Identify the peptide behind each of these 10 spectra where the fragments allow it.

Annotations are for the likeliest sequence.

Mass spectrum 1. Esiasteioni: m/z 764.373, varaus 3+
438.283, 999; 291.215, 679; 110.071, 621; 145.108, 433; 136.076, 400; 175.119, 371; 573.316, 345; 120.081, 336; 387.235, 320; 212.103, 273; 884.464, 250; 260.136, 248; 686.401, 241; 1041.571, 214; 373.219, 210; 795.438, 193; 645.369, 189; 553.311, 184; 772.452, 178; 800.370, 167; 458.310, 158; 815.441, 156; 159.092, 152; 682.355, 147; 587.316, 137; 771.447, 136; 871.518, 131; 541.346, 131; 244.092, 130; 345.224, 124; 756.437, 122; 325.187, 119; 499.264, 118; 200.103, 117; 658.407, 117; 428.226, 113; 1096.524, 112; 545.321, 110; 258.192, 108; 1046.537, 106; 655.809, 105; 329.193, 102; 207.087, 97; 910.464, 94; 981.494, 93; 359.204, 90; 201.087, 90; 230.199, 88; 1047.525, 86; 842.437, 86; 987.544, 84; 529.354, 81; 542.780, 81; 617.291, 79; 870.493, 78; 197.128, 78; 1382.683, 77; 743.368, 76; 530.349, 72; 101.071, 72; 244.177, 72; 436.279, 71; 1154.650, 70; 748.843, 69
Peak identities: y2 at 438.283; y1 at 291.215; imm H at 110.071; tag ion at 145.108; b3 at 573.316; imm F at 120.081; b2 at 387.235; b4 at 686.401; y5 at 795.438; y3 at 553.311; b5 at 815.441; imm W at 159.092; y4 at 682.355; internal-QD at 244.092; a4 at 658.407; y8 at 1096.524; a3 at 545.321; b1 at 258.192; b9²⁺ at 655.809; y6 at 910.464; y7 at 981.494; a1 at 230.199; imm Q at 101.071; b11²⁺ at 748.843
Potential peptides:
1. [iTRAQ4plex]-IEWLES[Formyl]HQDADIEDFK[iTRAQ4plex]: 0.45

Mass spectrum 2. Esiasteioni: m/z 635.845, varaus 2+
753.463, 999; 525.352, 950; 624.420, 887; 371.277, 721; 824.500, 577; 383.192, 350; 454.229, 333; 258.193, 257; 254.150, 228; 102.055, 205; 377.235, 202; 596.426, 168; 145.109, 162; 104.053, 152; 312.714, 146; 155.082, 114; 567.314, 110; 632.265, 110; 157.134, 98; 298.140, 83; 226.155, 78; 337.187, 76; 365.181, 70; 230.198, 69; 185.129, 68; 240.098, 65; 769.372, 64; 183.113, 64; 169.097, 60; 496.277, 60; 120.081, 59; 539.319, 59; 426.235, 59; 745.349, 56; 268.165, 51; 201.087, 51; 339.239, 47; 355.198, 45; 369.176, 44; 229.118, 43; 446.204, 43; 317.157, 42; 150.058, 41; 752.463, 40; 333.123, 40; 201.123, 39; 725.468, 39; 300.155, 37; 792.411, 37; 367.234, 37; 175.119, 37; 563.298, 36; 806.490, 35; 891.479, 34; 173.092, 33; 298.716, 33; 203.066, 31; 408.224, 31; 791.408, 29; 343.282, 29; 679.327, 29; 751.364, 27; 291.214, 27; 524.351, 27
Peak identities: b6 at 753.463; b4 at 525.352; b5 at 624.420; b2 at 371.277; b7 at 824.500; internal-PGVE at 383.192; internal-PGVEA at 454.229; b1 at 258.193; internal-PGV at 254.150; imm E at 102.055; a5 at 596.426; tag ion at 145.109; imm M at 104.053; internal-PG at 155.082; internal-PGVEAL at 567.314; internal-AL-CO at 157.134; internal-LSN[Ammonia-loss] at 298.140; a1 at 230.198; internal-AL at 185.129; internal-LS-H2O at 183.113; internal-LPG at 268.165; internal-EA at 201.087; internal-ALSN[Ammonia-loss] at 369.176; internal-VE at 229.118; y1 at 150.058; internal-LS at 201.123; a6 at 725.468; internal-VEA at 300.155; internal-LPGV at 367.234; b7-H2O at 806.490; internal-EA-CO at 173.092; a2 at 343.282
Potential peptides:
1. [iTRAQ4plex]-ILPGVEALSN[Ammonia-loss]M: 0.65

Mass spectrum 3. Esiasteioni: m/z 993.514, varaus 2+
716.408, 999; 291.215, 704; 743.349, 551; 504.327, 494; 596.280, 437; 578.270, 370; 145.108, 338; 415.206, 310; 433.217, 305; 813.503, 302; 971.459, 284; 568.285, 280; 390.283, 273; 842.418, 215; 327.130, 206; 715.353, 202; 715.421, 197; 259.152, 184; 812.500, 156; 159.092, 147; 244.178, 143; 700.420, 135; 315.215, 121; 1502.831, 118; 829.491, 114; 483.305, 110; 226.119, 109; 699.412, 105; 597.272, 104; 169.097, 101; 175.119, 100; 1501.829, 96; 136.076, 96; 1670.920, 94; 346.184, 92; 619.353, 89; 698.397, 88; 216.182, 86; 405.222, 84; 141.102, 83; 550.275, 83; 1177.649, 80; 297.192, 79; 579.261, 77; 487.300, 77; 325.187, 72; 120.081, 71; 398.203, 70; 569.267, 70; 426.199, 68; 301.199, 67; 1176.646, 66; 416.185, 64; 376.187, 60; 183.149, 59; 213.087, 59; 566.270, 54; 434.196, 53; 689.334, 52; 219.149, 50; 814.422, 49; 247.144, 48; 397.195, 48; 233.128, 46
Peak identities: y5 at 716.408; y1 at 291.215; b5 at 743.349; y3 at 504.327; b4 at 596.280; b4-H2O at 578.270; tag ion at 145.108; b3-H2O at 415.206; b3 at 433.217; b7 at 971.459; a4 at 568.285; y2 at 390.283; b6 at 842.418; internal-PN[Deamidated]N at 327.130; a5 at 715.353; b1 at 259.152; imm W at 159.092; y6 at 829.491; imm Y at 136.076; b2 at 346.184; y4 at 619.353; a3 at 405.222; y3-NH3 at 487.300; imm F at 120.081; internal-PN[Deamidated]NV at 426.199; internal-FVE at 376.187; internal-PN[Deamidated] at 213.087; internal-FV-CO at 219.149; a6 at 814.422; internal-FV at 247.144
Potential peptides:
1. [iTRAQ4plex]-NSSYFVEWIPN[Deamidated]NVK[iTRAQ4plex]: 0.99
Mods: an iTRAQ 4-plex tag on the N-terminus, deamidation on N11 and an iTRAQ 4-plex tag on K14
Bonds covered: 13 of 13
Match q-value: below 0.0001

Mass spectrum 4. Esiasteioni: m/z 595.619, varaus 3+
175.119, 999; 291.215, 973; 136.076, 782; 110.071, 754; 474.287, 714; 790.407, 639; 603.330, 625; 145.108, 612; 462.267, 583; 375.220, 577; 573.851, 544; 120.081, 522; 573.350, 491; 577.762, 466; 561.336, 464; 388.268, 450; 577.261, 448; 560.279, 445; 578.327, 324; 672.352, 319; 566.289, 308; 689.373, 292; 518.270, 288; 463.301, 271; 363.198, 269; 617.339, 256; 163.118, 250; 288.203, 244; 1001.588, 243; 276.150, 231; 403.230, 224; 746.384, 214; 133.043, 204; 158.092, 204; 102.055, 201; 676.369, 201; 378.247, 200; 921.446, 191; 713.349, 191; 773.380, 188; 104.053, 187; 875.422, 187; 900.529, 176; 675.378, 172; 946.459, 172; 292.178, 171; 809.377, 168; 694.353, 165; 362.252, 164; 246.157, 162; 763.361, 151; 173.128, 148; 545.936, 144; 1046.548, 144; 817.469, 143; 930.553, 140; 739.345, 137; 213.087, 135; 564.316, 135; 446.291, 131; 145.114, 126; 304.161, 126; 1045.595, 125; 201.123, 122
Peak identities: y1 at 175.119; b3 at 474.287; y7 at 790.407; b4 at 603.330; tag ion at 145.108; y4 at 462.267; b2 at 375.220; y5 at 561.336; y3 at 363.198; b1 at 276.150; imm C(cam) at 133.043; y1-NH3 at 158.092; imm E at 102.055; y6 at 676.369; y8 at 921.446; y7-NH3 at 773.380; imm M at 104.053; b5 at 763.361; a3 at 446.291
Potential peptides:
1. [iTRAQ4plex]-MVVEC[Carbamidomethyl]TMNN[Deamidated]VVSTR: 0.55
2. [iTRAQ4plex]-MVVEC[Carbamidomethyl]TMN[Deamidated]NVVSTR: 0.45
Positional isomers that this scan does not fully resolve.
Protein match: Fatty acid-binding protein 9 (Fabp9, O08716)
Position in protein: 114-127

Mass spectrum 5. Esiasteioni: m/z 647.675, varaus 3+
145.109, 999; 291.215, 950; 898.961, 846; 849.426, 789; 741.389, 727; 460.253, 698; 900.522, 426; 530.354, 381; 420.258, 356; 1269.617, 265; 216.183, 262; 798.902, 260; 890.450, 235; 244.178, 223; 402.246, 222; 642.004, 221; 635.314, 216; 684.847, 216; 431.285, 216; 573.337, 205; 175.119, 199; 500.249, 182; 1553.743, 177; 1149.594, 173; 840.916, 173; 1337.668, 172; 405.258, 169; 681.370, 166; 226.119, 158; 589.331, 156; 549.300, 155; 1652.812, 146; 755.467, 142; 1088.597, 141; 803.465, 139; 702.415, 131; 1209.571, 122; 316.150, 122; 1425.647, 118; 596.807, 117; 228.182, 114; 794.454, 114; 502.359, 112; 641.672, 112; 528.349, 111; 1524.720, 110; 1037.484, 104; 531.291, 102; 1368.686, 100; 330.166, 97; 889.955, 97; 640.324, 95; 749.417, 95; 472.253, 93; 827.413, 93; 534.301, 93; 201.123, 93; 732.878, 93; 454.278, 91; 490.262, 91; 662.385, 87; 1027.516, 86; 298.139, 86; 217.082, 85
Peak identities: nothing assigned
Potential peptides: unidentified

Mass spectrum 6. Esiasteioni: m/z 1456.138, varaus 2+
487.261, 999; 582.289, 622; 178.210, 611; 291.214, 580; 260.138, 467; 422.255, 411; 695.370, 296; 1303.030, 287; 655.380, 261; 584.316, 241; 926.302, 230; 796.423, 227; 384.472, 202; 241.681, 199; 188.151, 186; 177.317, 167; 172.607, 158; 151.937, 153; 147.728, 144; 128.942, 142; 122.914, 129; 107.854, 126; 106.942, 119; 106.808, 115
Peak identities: b3 at 487.261; y3 at 582.289; y1 at 291.214; b1 at 260.138; y2 at 422.255; y4 at 695.370; b4 at 584.316; y5 at 796.423
Potential peptides:
1. [iTRAQ4plex]-N[Deamidated]LNPVC[Carbamidomethyl]GTDMNTYSNEC[Carbamidomethyl]TLC[Carbamidomethyl]MK[iTRAQ4plex]: 0.85
2. [iTRAQ4plex]-NLN[Deamidated]PVC[Carbamidomethyl]GTDMNTYSNEC[Carbamidomethyl]TLC[Carbamidomethyl]MK[iTRAQ4plex]: 0.05
Positional isomers that this scan does not fully resolve.
Mods: an iTRAQ 4-plex tag on the N-terminus, deamidation on N1, carbamidomethylation on C6, carbamidomethylation on C17, carbamidomethylation on C20 and an iTRAQ 4-plex tag on K22
Bonds covered: 8 of 21
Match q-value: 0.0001
Protein match: Serine protease inhibitor Kazal-type 2 (Spink2, Q8BMY7)
Position in protein: 49-70

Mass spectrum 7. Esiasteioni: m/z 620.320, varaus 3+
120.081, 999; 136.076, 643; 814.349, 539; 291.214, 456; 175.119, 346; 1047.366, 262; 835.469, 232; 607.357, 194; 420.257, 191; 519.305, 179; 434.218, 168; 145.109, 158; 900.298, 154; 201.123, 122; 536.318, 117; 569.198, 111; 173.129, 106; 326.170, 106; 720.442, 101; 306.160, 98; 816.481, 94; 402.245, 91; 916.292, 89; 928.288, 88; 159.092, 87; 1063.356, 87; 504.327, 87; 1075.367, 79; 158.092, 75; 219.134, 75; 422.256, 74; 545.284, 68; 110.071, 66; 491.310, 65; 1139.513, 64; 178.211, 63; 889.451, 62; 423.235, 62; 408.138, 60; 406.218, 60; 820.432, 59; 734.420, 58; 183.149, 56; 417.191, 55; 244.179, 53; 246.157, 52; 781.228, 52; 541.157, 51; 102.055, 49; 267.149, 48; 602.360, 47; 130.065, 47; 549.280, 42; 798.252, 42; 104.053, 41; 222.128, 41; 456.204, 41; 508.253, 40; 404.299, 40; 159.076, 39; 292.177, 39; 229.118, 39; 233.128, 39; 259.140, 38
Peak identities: imm F at 120.081; b6 at 814.349; y1 at 175.119; y7 at 835.469; y5 at 607.357; tag ion at 145.109; y4 at 536.318; internal-DPL at 326.170; y6 at 720.442; imm W at 159.092; y1-NH3 at 158.092; b3 at 545.284; b9 at 1139.513; y3 at 423.235; b1 at 244.179; y2-NH3 at 259.140
Potential peptides:
1. [iTRAQ4plex]-VWDN[Ammonia-loss]GDPLDIALFTR: 0.70

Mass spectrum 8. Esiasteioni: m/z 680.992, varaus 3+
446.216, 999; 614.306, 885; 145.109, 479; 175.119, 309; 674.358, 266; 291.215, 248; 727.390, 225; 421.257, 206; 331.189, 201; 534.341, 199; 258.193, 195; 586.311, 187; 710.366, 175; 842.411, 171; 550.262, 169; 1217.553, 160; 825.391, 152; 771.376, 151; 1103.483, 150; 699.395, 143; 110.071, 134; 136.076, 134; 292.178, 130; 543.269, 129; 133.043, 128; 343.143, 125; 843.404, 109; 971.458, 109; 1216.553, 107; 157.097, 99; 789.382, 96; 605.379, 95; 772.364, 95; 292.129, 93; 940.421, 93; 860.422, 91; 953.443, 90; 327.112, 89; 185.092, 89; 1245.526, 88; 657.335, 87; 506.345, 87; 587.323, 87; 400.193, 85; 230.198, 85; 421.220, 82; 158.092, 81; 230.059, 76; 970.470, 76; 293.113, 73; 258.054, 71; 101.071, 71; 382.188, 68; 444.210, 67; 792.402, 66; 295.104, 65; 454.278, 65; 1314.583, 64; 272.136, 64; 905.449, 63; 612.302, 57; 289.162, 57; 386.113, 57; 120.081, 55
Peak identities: b2 at 446.216; b4 at 614.306; tag ion at 145.109; y1 at 175.119; y6 at 674.358; b5 at 727.390; b1 at 331.189; a4 at 586.311; y8 at 842.411; y8-NH3 at 825.391; y7 at 771.376; a5 at 699.395; b3 at 543.269; imm C(cam) at 133.043; internal-PS-CO at 157.097; y15-H2O²⁺ at 789.382; y9-NH3 at 953.443; internal-PS at 185.092; y6-NH3 at 657.335; y5 at 587.323; y3-NH3 at 400.193; y1-NH3 at 158.092; y9 at 970.470; imm Q at 101.071; y12 at 1314.583; y2-NH3 at 272.136; y2 at 289.162
Potential peptides:
1. [iTRAQ4plex]-WDPAIPSC[Carbamidomethyl]QAD[Dehydrated]SGLQNR: 0.60
2. [iTRAQ4plex]-WDPAIPS[Dehydrated]C[Carbamidomethyl]QADSGLQNR: 0.25
Positional isomers that this scan does not fully resolve.
Protein match: Zona pellucida sperm-binding protein 3 receptor (Zp3r, Q60736)
Position in protein: 404-420

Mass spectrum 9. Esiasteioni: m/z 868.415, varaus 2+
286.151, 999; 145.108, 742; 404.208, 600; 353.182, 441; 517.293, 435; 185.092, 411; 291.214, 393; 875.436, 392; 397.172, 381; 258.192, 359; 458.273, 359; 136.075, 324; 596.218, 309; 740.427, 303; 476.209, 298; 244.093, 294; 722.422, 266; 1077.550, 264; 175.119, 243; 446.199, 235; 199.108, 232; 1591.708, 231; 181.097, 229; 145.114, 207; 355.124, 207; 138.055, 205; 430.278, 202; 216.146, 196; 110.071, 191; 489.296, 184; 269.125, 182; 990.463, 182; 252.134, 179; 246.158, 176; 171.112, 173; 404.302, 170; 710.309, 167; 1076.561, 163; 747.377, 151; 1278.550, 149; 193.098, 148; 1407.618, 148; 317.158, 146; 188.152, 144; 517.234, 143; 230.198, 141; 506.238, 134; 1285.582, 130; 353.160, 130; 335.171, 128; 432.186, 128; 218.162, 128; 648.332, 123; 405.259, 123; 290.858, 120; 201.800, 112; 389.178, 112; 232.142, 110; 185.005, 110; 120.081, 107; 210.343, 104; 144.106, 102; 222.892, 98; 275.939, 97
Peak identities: y2 at 286.151; tag ion at 145.108; y7 at 875.436; b1 at 258.192; b3 at 458.273; imm Y at 136.075; y1 at 175.119; a3 at 430.278; y2-NH3 at 269.125; y8 at 990.463; y6 at 747.377; y10 at 1278.550; a1 at 230.198; y4 at 506.238; y3-NH3 at 432.186
Potential peptides:
1. [iTRAQ4plex]-LAEC[Carbamidomethyl]QDQLQGYE[Dehydrated]R: 0.90
Mods: an iTRAQ 4-plex tag on the N-terminus, carbamidomethylation on C4 and dehydration on E12
Bonds covered: 8 of 12
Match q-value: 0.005
Protein match: Outer dense fiber protein 2 (Odf2, A3KGV1)
Position in protein: 610-622

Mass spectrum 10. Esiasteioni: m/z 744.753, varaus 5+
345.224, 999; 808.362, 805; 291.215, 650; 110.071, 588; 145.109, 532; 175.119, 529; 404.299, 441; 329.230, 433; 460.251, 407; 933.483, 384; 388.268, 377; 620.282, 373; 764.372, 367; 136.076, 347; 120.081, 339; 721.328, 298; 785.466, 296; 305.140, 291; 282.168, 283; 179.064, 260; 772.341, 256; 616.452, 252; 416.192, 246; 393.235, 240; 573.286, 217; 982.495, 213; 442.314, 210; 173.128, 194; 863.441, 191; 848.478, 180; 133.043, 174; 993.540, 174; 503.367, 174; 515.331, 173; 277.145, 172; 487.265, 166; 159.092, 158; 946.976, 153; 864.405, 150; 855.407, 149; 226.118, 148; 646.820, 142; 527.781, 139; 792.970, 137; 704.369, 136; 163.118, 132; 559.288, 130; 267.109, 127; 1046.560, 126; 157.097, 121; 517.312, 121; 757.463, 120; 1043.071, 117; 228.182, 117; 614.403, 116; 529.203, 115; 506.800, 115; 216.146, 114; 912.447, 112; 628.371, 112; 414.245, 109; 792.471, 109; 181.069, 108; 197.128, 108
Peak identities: y3 at 345.224; y7 at 808.362; imm H at 110.071; tag ion at 145.109; y1 at 175.119; y4 at 460.251; y5 at 620.282; imm Y at 136.076; imm F at 120.081; y6 at 721.328; b1 at 282.168; b8²⁺ at 573.286; b6 at 848.478; imm C(cam) at 133.043; b13²⁺ at 864.405; b13-H2O²⁺ at 855.407; b9²⁺ at 646.820; internal-PQILDH at 704.369; internal-HEFD at 529.203
Potential peptides:
1. [iTRAQ4plex]-HPQILDHC[Carbamidomethyl]FYQGSIIHEFDSAASISTC[Carbamidomethyl]N[Deamidated]GLR picked at isotope +1: 0.40

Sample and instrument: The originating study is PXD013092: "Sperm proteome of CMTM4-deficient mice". The origin of the sample is Mus musculus. Conditions of this sample: material: sperm; itraq mix: Cmtm4 knockout and wild type. Protein digestion was performed with trypsin. Data were collected on Q Exactive.